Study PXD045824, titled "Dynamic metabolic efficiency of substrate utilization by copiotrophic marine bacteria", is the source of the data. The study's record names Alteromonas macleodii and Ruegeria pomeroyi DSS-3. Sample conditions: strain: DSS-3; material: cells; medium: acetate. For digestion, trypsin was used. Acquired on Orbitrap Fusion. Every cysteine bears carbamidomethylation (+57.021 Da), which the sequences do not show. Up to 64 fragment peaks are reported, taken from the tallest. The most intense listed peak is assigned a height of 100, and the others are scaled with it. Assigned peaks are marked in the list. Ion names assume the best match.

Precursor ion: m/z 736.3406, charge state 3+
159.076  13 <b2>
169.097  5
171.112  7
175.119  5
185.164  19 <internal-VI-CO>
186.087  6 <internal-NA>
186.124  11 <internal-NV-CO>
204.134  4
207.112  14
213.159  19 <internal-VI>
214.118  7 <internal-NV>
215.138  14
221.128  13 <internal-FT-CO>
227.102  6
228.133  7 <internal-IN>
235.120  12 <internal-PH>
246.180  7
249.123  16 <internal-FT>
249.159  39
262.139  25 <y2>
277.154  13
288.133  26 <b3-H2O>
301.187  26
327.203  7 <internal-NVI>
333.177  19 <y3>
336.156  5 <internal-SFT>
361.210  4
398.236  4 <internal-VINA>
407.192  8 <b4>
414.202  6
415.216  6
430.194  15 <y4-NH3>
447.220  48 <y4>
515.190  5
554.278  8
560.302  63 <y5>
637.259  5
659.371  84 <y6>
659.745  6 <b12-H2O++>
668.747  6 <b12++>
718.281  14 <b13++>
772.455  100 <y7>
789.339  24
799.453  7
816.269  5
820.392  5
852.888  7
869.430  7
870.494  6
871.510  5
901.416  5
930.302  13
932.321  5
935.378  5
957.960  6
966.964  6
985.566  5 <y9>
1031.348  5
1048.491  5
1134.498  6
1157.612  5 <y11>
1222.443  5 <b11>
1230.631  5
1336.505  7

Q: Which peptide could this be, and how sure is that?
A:
1) ASFTPHM(+15.99)DM(+15.99)GDNVIVINADK: 0.98

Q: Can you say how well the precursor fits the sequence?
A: Expected m/z 736.3418; deviation -1.6 ppm.

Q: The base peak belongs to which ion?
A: The ion at m/z 772.455 is y7, corresponding to the last 7 residues (IVINADK), charge 1+.

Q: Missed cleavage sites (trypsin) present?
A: No, none.